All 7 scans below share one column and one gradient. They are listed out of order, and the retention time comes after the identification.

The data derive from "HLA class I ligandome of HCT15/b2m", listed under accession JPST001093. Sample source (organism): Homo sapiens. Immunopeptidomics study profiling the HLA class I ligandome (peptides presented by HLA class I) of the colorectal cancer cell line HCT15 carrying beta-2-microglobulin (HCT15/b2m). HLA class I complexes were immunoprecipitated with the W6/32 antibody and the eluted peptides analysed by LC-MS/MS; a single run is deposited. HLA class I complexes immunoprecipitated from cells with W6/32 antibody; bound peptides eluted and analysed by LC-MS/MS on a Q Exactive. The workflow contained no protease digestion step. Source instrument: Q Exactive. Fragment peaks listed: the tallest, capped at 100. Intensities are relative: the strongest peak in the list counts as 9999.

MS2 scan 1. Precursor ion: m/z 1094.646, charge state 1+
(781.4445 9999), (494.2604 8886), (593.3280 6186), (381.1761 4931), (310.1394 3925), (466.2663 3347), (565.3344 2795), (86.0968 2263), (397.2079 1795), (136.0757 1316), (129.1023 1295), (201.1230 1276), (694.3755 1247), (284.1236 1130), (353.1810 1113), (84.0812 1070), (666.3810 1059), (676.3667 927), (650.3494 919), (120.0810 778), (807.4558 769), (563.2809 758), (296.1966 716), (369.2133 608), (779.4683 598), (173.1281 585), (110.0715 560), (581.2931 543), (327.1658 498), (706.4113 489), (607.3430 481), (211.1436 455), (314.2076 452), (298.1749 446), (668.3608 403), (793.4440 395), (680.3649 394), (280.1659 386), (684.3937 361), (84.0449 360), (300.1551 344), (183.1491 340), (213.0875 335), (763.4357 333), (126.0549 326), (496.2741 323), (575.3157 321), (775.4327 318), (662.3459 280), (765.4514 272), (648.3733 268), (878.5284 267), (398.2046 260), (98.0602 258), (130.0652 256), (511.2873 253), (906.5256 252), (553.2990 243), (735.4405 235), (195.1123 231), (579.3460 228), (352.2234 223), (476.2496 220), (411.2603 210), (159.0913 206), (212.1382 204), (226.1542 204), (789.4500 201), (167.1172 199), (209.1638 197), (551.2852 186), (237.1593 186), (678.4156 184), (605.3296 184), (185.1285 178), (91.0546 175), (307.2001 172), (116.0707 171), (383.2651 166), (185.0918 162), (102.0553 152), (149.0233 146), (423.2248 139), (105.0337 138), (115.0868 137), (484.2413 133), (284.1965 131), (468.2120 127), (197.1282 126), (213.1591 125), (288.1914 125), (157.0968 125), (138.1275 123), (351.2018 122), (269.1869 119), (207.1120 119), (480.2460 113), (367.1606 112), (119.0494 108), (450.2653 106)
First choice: SLLPPDALVGL
Conf.: 0.99
Assignments: 86.0968 is imm(L/I) | 173.1281 is a(2) | 201.1230 is b(2) | 284.1236 is int. PDA | 284.1965 is int. ALV | 288.1914 is y(3) | 300.1551 is int. DAL | 310.1394 is int. PPD | 314.2076 is b(3) | 381.1761 is int. PPDA | 383.2651 is y(4)-H2O | 397.2079 is int. PDAL | 411.2603 is b(4) | 423.2248 is int. LPPD | 494.2604 is int. PPDAL | 496.2741 is int. PDALV | 553.2990 is int. PDALVG | 593.3280 is int. PPDALV | 605.3296 is b(6)-H2O | 666.3810 is y(7)-H2O | 676.3667 is b(7)-H2O | 684.3937 is y(7) | 694.3755 is b(7) | 763.4357 is y(8)-H2O | 779.4683 is a(8) | 781.4445 is y(8) | 789.4500 is b(8)-H2O | 807.4558 is b(8) | 878.5284 is a(9) | 906.5256 is b(9)
tR = 76.5 min

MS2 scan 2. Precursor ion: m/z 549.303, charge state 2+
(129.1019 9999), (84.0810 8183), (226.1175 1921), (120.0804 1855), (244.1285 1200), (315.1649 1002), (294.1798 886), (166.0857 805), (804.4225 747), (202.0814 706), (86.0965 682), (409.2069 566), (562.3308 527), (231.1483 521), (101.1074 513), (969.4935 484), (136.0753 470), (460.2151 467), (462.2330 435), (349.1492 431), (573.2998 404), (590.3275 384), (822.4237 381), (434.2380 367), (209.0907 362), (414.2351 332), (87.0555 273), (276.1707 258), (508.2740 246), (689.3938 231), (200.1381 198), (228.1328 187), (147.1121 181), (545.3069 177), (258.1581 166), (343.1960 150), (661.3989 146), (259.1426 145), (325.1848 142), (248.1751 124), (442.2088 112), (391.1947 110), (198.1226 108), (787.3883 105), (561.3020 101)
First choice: KFSNIVDKF
Conf.: 0.99
Assignments: 84.0810 is imm(K-NH3) | 86.0965 is imm(L/I) | 87.0555 is imm(N) | 101.1074 is a(1) | 120.0804 is imm(F) | 166.0857 is y(1) | 248.1751 is a(2) | 258.1581 is b(2)-H2O | 259.1426 is b(2)-NH3 | 276.1707 is b(2) | 294.1798 is y(2) | 315.1649 is int. SNI | 343.1960 is int. VDK | 349.1492 is int. FSN | 391.1947 is y(3)-H2O | 409.2069 is y(3) | 414.2351 is int. SNIV | 460.2151 is b(4)-NH3 | 462.2330 is int. FSNI | 508.2740 is y(4) | 562.3308 is a(5) | 573.2998 is b(5)-NH3 | 590.3275 is b(5) | 661.3989 is a(6) | 689.3938 is b(6) | 787.3883 is b(7)-NH3 | 804.4225 is b(7) | 969.4935 is y(8)
tR = 42.6 min

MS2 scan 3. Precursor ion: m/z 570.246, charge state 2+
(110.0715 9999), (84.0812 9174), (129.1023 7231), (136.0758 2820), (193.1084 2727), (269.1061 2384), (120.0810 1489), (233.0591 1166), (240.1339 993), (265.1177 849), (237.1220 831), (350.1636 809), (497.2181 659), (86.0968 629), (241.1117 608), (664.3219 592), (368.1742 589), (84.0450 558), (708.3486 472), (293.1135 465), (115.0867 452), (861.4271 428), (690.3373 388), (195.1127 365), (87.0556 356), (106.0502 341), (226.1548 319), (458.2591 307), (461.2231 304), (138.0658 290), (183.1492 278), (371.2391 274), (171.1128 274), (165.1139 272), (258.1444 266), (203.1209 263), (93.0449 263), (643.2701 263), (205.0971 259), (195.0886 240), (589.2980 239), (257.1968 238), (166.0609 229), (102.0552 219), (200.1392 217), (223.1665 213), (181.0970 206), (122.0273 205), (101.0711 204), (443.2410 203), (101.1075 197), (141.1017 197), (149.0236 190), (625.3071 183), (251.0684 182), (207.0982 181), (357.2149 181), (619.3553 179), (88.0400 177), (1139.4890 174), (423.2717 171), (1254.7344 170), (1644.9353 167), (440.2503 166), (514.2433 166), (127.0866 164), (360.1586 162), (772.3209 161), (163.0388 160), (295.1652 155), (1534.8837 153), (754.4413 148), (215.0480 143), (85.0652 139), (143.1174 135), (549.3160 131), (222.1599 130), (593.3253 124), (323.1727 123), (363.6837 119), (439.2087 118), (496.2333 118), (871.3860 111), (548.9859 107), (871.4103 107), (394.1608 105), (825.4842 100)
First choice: HMVEKTYEC
Conf.: 0.99
Assignments: 84.0450 is imm(E-H2O) | 84.0812 is imm(K-NH3) | 101.1075 is imm(K) | 102.0552 is imm(E) | 110.0715 is imm(H) | 122.0273 is y(1) | 136.0758 is imm(Y) | 233.0591 is y(2)-H2O | 241.1117 is a(2) | 251.0684 is y(2) | 269.1061 is b(2) | 350.1636 is b(3)-H2O | 357.2149 is int. VEK | 360.1586 is int. MVE | 363.6837 is b(6)^2+ | 368.1742 is b(3) | 394.1608 is int. TYE | 458.2591 is int. VEKT | 497.2181 is b(4) | 625.3071 is b(5) | 643.2701 is y(5) | 708.3486 is b(6)-H2O | 772.3209 is y(6) | 871.3860 is y(7) | 871.4103 is b(7)-H2O | 1139.4890 is precursor
tR = 20.8 min

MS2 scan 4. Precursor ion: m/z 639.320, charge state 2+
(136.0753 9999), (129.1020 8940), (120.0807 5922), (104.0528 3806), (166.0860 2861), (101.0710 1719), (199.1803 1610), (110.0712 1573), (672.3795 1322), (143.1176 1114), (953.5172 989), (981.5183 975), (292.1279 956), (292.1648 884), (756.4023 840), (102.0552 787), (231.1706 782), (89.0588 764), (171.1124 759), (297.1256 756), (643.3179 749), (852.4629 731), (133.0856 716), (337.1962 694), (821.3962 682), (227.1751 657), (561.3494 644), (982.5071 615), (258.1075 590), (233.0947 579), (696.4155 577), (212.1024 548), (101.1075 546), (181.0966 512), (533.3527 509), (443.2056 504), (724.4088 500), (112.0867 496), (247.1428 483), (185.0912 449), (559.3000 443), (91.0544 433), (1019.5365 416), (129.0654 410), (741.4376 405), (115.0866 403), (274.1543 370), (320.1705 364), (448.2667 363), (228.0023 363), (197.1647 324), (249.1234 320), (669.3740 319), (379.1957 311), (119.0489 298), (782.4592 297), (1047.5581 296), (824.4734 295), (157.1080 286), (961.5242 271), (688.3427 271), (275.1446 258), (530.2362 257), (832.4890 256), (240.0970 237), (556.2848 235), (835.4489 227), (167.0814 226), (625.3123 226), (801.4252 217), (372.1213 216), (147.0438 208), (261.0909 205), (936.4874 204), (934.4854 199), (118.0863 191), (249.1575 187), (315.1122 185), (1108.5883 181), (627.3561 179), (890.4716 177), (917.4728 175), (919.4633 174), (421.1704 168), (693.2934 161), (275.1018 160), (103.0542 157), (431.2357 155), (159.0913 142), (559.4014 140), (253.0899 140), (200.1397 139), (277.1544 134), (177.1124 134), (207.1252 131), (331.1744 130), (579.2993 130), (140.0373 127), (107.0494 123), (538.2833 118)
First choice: RYKLYQEMF
Conf.: 0.99
Assignments: 101.0710 is imm(Q) | 101.1075 is imm(K) | 102.0552 is imm(E) | 104.0528 is imm(M) | 112.0867 is imm(R-NH3) | 120.0807 is imm(F) | 136.0753 is imm(Y) | 166.0860 is y(1) | 297.1256 is y(2) | 320.1705 is b(2) | 421.1704 is int. YQE | 431.2357 is b(3)-NH3 | 448.2667 is b(3) | 533.3527 is a(4) | 561.3494 is b(4) | 696.4155 is a(5) | 724.4088 is b(5) | 824.4734 is a(6) | 835.4489 is b(6)-NH3 | 852.4629 is b(6) | 953.5172 is a(7) | 981.5183 is b(7)
tR = 46.3 min

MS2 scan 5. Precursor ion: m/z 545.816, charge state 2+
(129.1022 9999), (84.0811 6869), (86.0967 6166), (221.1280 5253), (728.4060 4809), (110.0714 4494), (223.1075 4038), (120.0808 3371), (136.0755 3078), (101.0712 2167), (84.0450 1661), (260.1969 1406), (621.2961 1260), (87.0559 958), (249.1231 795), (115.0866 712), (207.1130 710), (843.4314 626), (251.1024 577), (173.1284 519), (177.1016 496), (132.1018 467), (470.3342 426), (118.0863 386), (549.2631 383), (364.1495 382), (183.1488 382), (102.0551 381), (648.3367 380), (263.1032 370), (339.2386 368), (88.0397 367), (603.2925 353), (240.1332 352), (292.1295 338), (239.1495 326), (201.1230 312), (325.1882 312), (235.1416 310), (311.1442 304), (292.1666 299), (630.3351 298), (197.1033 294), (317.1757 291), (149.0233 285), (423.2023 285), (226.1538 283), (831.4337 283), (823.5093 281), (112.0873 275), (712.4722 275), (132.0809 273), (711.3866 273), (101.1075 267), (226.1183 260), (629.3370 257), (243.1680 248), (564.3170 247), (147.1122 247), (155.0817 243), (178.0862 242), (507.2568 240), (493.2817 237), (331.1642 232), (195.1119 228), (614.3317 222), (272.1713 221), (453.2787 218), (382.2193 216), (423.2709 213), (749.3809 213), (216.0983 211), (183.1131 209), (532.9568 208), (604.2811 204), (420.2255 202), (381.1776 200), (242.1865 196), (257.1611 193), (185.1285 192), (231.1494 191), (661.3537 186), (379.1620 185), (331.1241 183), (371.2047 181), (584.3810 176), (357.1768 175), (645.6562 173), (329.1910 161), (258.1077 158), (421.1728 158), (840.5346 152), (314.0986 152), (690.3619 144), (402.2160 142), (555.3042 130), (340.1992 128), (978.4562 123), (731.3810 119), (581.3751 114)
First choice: SYQKNPLKL
Conf.: 0.99
Assignments: 84.0450 is imm(Q-NH3) | 84.0811 is imm(K-NH3) | 86.0967 is imm(L/I) | 87.0559 is imm(N) | 101.0712 is imm(Q) | 101.1075 is imm(K) | 132.1018 is y(1) | 136.0755 is imm(Y) | 223.1075 is a(2) | 242.1865 is y(2)-H2O | 243.1680 is y(2)-NH3 | 251.1024 is b(2) | 260.1969 is y(2) | 325.1882 is int. NPL | 339.2386 is int. PLK | 340.1992 is int. KNP | 371.2047 is int. QKN | 379.1620 is b(3) | 420.2255 is int. YQK | 453.2787 is int. KNPL | 470.3342 is y(4) | 507.2568 is b(4) | 584.3810 is y(5) | 603.2925 is b(5)-H2O | 621.2961 is b(5) | 712.4722 is y(6) | 823.5093 is y(7)-NH3 | 831.4337 is b(7) | 840.5346 is y(7)
tR = 30.6 min

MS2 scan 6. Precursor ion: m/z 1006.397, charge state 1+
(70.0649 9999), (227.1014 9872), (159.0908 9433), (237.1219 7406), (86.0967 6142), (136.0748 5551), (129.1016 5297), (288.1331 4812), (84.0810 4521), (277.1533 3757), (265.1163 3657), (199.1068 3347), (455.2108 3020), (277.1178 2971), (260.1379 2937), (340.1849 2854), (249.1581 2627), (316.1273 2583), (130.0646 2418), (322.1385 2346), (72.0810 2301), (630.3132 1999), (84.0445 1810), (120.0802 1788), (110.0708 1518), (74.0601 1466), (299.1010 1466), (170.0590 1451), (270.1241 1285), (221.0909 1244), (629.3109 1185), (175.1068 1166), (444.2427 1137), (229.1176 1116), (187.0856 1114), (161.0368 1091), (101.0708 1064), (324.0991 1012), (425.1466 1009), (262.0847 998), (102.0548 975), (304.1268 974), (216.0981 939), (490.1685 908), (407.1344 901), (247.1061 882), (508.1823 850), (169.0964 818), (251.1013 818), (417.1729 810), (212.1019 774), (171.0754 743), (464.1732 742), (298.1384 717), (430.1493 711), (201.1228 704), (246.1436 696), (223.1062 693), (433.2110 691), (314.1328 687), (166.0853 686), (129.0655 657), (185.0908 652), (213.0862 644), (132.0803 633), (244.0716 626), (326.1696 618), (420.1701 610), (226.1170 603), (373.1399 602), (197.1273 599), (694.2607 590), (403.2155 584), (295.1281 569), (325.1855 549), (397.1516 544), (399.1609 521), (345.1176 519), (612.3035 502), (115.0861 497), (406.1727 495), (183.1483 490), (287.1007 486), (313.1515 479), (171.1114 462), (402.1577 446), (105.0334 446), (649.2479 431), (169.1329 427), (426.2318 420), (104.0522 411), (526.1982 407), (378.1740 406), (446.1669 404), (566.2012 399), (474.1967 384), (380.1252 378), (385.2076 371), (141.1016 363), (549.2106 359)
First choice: TYGCTWEF
Conf.: 0.99
Assignments: 74.0601 is a(1) | 84.0445 is imm(E-H2O) | 102.0548 is imm(E) | 120.0802 is imm(F) | 136.0748 is imm(Y) | 159.0908 is imm(W) | 166.0853 is y(1) | 237.1219 is a(2) | 244.0716 is int. GCT-H2O | 262.0847 is int. GCT | 265.1163 is b(2) | 277.1178 is y(2)-H2O | 295.1281 is y(2) | 322.1385 is b(3) | 324.0991 is int. YGC | 397.1516 is a(4) | 407.1344 is b(4)-H2O | 417.1729 is int. TWE | 425.1466 is b(4) | 508.1823 is b(5)-H2O | 526.1982 is b(5) | 694.2607 is b(6)-H2O
tR = 66.1 min

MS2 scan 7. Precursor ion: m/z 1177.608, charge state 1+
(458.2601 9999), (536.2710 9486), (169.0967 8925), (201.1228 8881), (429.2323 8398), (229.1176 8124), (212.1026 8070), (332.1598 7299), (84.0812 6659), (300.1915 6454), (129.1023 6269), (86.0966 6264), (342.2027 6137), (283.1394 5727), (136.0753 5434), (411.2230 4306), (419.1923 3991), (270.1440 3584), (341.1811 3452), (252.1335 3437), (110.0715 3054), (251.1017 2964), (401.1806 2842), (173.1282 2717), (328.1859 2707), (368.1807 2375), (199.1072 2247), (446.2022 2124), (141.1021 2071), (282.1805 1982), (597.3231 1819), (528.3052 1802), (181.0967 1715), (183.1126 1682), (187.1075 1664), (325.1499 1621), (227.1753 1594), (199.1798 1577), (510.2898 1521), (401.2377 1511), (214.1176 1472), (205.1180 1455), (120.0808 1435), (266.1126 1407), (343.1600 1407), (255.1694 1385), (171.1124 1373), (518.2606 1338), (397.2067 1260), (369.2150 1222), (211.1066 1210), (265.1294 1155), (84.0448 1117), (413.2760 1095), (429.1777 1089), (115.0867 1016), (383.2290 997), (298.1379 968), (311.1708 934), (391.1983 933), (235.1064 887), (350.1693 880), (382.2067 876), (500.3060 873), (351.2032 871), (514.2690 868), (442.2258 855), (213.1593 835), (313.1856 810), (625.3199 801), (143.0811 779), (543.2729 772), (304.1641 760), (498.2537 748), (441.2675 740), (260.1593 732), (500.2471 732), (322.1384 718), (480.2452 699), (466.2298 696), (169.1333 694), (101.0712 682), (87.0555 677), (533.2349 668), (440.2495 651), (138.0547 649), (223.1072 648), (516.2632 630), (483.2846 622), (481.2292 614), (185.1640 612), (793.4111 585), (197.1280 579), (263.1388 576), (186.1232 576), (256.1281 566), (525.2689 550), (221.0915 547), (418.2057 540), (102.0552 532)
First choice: SLVEVNPAYSV
Conf.: 0.99
Assignments: 84.0448 is imm(E-H2O) | 86.0966 is imm(L/I) | 87.0555 is imm(N) | 102.0552 is imm(E) | 136.0753 is imm(Y) | 173.1282 is a(2) | 187.1075 is y(2)-H2O | 201.1228 is b(2) | 205.1180 is y(2) | 283.1394 is int. NPA | 300.1915 is b(3) | 311.1708 is int. VNP | 322.1384 is int. AYS | 325.1499 is int. EVN-H2O | 328.1859 is int. VEV | 332.1598 is int. PAY | 342.2027 is int. LVE | 343.1600 is int. EVN | 350.1693 is y(3)-H2O | 368.1807 is y(3) | 382.2067 is int. VNPA | 401.2377 is a(4) | 419.1923 is int. PAYS | 429.2323 is b(4) | 441.2675 is int. LVEV | 442.2258 is int. VEVN | 446.2022 is int. NPAY | 500.3060 is a(5) | 510.2898 is b(5)-H2O | 518.2606 is y(5)-H2O | 528.3052 is b(5) | 536.2710 is y(5) | 625.3199 is b(6)-NH3 | 793.4111 is b(8)-NH3
tR = 54.3 min